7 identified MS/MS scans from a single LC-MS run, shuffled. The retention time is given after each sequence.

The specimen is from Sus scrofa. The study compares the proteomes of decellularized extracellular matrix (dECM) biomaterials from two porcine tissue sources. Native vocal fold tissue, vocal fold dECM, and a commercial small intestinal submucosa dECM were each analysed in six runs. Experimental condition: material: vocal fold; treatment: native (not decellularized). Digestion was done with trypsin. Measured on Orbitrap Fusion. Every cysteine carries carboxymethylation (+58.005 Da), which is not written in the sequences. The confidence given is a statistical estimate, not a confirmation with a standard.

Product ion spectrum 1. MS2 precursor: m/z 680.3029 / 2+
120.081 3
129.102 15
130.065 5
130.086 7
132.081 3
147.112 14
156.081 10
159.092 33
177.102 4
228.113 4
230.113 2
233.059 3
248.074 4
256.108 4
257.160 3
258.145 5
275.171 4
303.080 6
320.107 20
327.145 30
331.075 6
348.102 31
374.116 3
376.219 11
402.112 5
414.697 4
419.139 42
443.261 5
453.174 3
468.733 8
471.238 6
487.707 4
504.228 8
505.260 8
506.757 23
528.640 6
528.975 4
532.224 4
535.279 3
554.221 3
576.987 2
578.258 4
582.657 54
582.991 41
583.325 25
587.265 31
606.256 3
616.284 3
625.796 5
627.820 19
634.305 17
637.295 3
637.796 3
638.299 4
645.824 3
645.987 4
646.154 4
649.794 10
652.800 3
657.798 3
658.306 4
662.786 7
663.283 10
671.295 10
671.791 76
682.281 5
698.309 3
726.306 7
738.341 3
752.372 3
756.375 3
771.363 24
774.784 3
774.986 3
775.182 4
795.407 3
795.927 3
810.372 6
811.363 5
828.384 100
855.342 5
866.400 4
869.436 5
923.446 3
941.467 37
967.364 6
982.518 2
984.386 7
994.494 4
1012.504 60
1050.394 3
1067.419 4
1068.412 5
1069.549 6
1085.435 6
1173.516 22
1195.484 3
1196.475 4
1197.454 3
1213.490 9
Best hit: WCAIGHEETQK
Confidence in the match: confident, 99%
Peak labels:
147.11 → y(1)
275.17 → y(2)
376.22 → y(3)
505.26 → y(4)
634.31 → y(5)
771.36 → y(6)
828.38 → y(7)
414.70 → y(7)(2+)
941.47 → y(8)
471.24 → y(8)(2+)
1012.50 → y(9)
506.76 → y(9)(2+)
1173.52 → y(10)
587.27 → y(10)(2+)
348.10 → b(2)
419.14 → b(3)
532.22 → b(4)
726.31 → b(6)
855.34 → b(7)
984.39 → b(8)
1085.44 → b(9)
1213.49 → b(10)
129.10 → y(1)-H2O
130.09 → y(1)-NH3
257.16 → y(2)-H2O
258.15 → y(2)-NH3
810.37 → y(7)-H2O
811.36 → y(7)-NH3
994.49 → y(9)-H2O
578.26 → y(10)-H2O(2+)
1067.42 → b(9)-H2O
1195.48 → b(10)-H2O
1196.48 → b(10)-NH3
320.11 → a(2)
504.23 → a(4)
698.31 → a(6)
671.30 → prec-H2O(2+)
671.79 → prec-NH3(2+)
230.11 → int. TQ
233.06 → int. CA
453.17 → int. GHEE
159.09 → imm. W
Retention time: 26.3 min

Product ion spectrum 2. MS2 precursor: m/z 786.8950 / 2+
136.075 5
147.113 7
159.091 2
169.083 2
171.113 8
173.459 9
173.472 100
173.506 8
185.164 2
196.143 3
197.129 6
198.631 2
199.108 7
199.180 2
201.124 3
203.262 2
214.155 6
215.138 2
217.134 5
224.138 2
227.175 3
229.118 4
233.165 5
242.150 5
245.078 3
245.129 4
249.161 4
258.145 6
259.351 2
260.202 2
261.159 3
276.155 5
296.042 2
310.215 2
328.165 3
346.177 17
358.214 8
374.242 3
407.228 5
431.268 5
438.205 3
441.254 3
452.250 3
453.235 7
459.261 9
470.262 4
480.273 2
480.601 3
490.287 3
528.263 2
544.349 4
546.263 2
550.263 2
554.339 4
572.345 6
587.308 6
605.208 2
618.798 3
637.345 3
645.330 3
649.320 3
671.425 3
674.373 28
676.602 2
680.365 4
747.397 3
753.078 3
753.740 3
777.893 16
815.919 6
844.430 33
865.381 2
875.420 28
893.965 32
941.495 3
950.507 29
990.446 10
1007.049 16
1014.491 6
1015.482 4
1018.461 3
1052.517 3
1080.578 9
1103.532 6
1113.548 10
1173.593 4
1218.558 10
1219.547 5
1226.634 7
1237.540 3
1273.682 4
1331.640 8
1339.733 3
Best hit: QLLDLDPEVECLK
Confidence in the match: confident, 99%
Peak labels:
147.11 → y(1)
649.32 → y(5)
875.42 → y(7)
990.45 → y(8)
1103.53 → y(9)
1218.56 → y(10)
1331.64 → y(11)
242.15 → b(2)
470.26 → b(4)
224.14 → b(2)-H2O
452.25 → b(4)-H2O
453.24 → b(4)-NH3
680.37 → b(6)-H2O
214.16 → a(2)
777.89 → prec-H2O(2+)
Probable co-eluting peptide: TPFLLVGTQIDLRDDPSTIEK (3+), giving b(2) 199.11, y(2) 276.16, b(3) 346.18, b(4) 459.26, y(4) 490.29, b(5) 572.35, y(6) 674.37
Retention time: 99.0 min

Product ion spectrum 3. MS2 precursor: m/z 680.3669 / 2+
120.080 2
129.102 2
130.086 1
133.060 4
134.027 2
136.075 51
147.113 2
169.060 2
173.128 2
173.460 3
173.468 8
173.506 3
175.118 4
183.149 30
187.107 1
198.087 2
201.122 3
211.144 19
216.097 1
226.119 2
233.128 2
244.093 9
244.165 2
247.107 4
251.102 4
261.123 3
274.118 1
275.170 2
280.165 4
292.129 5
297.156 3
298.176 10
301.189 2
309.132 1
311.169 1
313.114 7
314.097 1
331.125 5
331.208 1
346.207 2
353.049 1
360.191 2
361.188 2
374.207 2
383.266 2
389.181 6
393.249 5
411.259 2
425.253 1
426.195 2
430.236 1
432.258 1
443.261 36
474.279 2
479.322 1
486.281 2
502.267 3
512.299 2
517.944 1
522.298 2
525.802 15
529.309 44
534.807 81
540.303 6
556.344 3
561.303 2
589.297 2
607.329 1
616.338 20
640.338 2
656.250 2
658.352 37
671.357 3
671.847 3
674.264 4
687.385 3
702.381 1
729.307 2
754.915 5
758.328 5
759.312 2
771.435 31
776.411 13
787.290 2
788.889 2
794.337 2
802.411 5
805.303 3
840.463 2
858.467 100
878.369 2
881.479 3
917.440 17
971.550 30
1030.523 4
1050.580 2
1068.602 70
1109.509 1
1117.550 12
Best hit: GAYPLSIEPTGVR
Confidence in the match: confident, 99%
Peak labels:
175.12 → y(1)
331.21 → y(3)
432.26 → y(4)
529.31 → y(5)
658.35 → y(6)
771.44 → y(7)
858.47 → y(8)
971.55 → y(9)
486.28 → y(9)(2+)
1068.60 → y(10)
534.81 → y(10)(2+)
616.34 → y(11)(2+)
292.13 → b(3)
389.18 → b(4)
502.27 → b(5)
589.30 → b(6)
702.38 → b(7)
640.34 → y(6)-H2O
840.46 → y(8)-H2O
525.80 → y(10)-H2O(2+)
607.33 → y(11)-H2O(2+)
274.12 → b(3)-H2O
361.19 → a(4)
561.30 → a(6)
671.36 → prec-H2O(2+)
671.85 → prec-NH3(2+)
173.13 → int. LS-CO
183.15 → int. PL-CO
201.12 → int. LS
211.14 → int. PL
233.13 → int. YP-CO
261.12 → int. YP
280.17 → int. PLS-H2O
298.18 → int. PLS
374.21 → int. YPL
411.26 → int. PLSI
540.30 → int. PLSIE
136.08 → imm. Y
Retention time: 65.9 min

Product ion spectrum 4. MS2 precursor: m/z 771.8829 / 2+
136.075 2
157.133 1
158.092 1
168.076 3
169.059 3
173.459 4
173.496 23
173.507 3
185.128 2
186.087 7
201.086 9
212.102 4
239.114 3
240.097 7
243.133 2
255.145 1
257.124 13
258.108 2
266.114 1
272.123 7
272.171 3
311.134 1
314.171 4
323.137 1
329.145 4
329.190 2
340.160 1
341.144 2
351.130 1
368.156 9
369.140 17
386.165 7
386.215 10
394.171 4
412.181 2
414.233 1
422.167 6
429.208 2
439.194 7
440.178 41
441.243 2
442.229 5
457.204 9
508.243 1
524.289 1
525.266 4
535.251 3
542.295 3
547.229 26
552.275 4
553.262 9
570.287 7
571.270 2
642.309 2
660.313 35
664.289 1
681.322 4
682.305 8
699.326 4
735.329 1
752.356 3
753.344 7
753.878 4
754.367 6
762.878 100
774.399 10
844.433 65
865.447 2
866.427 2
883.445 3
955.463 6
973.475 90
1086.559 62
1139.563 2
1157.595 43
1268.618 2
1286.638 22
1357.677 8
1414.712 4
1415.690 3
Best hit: QGAEALEALLCGGPR
Confidence in the match: confident, 99%
Peak labels:
272.17 → y(2)
329.19 → y(3)
386.22 → y(4)
547.23 → y(5)
660.31 → y(6)
844.43 → y(8)
973.48 → y(9)
1086.56 → y(10)
1157.60 → y(11)
1286.64 → y(12)
1357.68 → y(13)
186.09 → b(2)
257.12 → b(3)
386.17 → b(4)
457.20 → b(5)
570.29 → b(6)
699.33 → b(7)
883.45 → b(9)
255.15 → y(2)-NH3
955.46 → y(9)-H2O
1268.62 → y(12)-H2O
168.08 → b(2)-H2O
169.06 → b(2)-NH3
239.11 → b(3)-H2O
240.10 → b(3)-NH3
368.16 → b(4)-H2O
369.14 → b(4)-NH3
439.19 → b(5)-H2O
440.18 → b(5)-NH3
552.28 → b(6)-H2O
553.26 → b(6)-NH3
681.32 → b(7)-H2O
682.31 → b(7)-NH3
752.36 → b(8)-H2O
753.34 → b(8)-NH3
865.45 → b(9)-H2O
866.43 → b(9)-NH3
158.09 → a(2)
429.21 → a(5)
542.30 → a(6)
762.88 → prec-H2O(2+)
157.13 → int. AL-CO
185.13 → int. AL
201.09 → int. AE
212.10 → int. GGP
243.13 → int. LE
258.11 → int. GAE
272.12 → int. AEA
314.17 → int. EAL
329.15 → int. GAEA
Retention time: 103.3 min

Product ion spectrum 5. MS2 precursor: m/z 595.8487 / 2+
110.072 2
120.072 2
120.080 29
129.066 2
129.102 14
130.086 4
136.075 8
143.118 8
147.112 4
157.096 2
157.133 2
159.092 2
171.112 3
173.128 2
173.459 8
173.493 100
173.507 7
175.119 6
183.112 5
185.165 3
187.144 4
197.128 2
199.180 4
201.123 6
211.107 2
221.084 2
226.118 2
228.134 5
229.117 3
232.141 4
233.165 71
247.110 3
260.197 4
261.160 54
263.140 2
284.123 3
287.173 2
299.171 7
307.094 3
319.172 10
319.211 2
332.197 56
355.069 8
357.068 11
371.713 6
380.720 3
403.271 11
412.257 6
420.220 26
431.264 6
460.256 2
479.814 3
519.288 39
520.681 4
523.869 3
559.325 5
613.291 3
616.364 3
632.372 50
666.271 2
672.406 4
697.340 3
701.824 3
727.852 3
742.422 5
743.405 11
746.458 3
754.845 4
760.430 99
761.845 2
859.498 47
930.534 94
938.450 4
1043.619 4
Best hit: FLAVQLVTSGR
Confidence in the match: confident, 99%
Peak labels:
175.12 → y(1)
232.14 → y(2)
319.17 → y(3)
420.22 → y(4)
519.29 → y(5)
632.37 → y(6)
760.43 → y(7)
380.72 → y(7)(2+)
859.50 → y(8)
930.53 → y(9)
1043.62 → y(10)
261.16 → b(2)
332.20 → b(3)
431.26 → b(4)
559.33 → b(5)
672.41 → b(6)
742.42 → y(7)-H2O
743.41 → y(7)-NH3
371.71 → y(7)-H2O(2+)
233.17 → a(2)
403.27 → a(4)
143.12 → int. AV-CO
171.11 → int. AV
173.13 → int. VT-CO
183.11 → int. VT-H2O
201.12 → int. VT
228.13 → int. VQ
299.17 → int. AVQ
412.26 → int. LAVQ
120.08 → imm. F
Retention time: 78.2 min

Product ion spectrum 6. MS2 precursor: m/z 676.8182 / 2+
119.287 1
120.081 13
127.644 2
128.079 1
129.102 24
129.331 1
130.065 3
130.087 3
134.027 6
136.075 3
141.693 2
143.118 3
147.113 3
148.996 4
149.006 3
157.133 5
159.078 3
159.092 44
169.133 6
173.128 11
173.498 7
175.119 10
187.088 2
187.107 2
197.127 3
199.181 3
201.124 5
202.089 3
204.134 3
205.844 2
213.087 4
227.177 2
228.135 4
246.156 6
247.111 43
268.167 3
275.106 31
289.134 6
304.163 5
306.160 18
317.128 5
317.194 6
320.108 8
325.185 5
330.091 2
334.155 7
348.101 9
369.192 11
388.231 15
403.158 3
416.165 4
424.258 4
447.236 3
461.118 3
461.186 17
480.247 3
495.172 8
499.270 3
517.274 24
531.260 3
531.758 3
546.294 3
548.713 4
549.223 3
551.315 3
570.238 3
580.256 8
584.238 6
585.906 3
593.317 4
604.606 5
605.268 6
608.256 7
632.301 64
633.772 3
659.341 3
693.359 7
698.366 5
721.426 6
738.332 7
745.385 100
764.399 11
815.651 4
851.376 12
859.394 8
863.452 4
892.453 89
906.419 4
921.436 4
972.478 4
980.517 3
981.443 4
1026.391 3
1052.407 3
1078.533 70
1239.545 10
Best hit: LCWFLDEAAAR
Confidence in the match: confident, 99%
Peak labels:
175.12 → y(1)
246.16 → y(2)
317.19 → y(3)
388.23 → y(4)
517.27 → y(5)
632.30 → y(6)
745.39 → y(7)
892.45 → y(8)
1078.53 → y(9)
1239.55 → y(10)
275.11 → b(2)
461.19 → b(3)
608.26 → b(4)
531.26 → y(9)-NH3(2+)
247.11 → a(2)
580.26 → a(4)
306.16 → int. WF-CO
320.11 → int. CW-CO
334.16 → int. WF
348.10 → int. CW
447.24 → int. WFL
495.17 → int. CWF
120.08 → imm. F
159.09 → imm. W
531.76 → y(9)-NH3(2+) M+1
Retention time: 104.9 min

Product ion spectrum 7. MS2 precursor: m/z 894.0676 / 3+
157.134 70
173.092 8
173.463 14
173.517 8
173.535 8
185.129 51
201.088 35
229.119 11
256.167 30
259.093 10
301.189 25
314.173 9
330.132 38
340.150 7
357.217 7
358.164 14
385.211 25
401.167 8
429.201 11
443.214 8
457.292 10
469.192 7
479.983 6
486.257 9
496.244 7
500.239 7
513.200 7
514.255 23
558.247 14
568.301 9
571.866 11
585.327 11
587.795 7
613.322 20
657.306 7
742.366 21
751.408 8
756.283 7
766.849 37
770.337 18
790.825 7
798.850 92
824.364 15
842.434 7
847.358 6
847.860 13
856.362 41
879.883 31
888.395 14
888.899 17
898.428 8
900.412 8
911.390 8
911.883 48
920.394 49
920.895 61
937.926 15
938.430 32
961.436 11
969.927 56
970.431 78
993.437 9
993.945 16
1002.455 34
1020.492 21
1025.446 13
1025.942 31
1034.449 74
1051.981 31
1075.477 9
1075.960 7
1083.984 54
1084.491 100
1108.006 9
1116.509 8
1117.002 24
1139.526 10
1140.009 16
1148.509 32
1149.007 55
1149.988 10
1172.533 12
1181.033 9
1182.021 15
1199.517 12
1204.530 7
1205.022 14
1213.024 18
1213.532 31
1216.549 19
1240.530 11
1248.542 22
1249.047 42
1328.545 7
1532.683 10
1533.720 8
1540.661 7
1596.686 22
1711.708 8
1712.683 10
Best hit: ALAEEVEVQDGPNEDGEM(+15.99)FM(+15.99)RPGK
Confidence in the match: confident, 99%
Peak labels:
301.19 → y(3)
457.29 → y(4)
898.43 → y(7)
1084.49 → y(9)
1199.52 → y(10)
770.34 → y(13)(2+)
798.85 → y(14)(2+)
1711.71 → y(15)
856.36 → y(15)(2+)
920.39 → y(16)(2+)
969.93 → y(17)(2+)
1034.45 → y(18)(2+)
1083.98 → y(19)(2+)
1148.51 → y(20)(2+)
1213.02 → y(21)(2+)
1248.54 → y(22)(2+)
185.13 → b(2)
256.17 → b(3)
385.21 → b(4)
514.26 → b(5)
613.32 → b(6)
742.37 → b(7)
1532.68 → y(14)-CH4SO
766.85 → y(14)-CH4SO(2+)
824.36 → y(15)-CH4SO(2+)
847.36 → y(15)-H2O(2+)
911.39 → y(16)-H2O(2+)
911.88 → y(16)-NH3(2+)
937.93 → y(17)-CH4SO(2+)
1002.46 → y(18)-CH4SO(2+)
1025.45 → y(18)-H2O(2+)
1025.94 → y(18)-NH3(2+)
1051.98 → y(19)-CH4SO(2+)
1075.48 → y(19)-NH3(2+)
1116.51 → y(20)-CH4SO(2+)
1181.03 → y(21)-CH4SO(2+)
1216.55 → y(22)-CH4SO(2+)
496.24 → b(5)-H2O
157.13 → a(2)
357.22 → a(4)
486.26 → a(5)
585.33 → a(6)
888.40 → prec-NH3(3+)
173.09 → int. AE-CO
201.09 → int. AE
229.12 → int. EV
259.09 → int. EE
314.17 → int. LAE
330.13 → int. AEE
340.15 → int. EEV-H2O
358.16 → int. EEV
429.20 → int. AEEV
443.21 → int. LAEE
513.20 → int. PNEDG
920.90 → y(16)(2+) M+1
938.43 → y(17)-CH4SO(2+) M+1
970.43 → y(17)(2+) M+1
1149.01 → y(20)(2+) M+1
1213.53 → y(21)(2+) M+1
1249.05 → y(22)(2+) M+1
Retention time: 51.8 min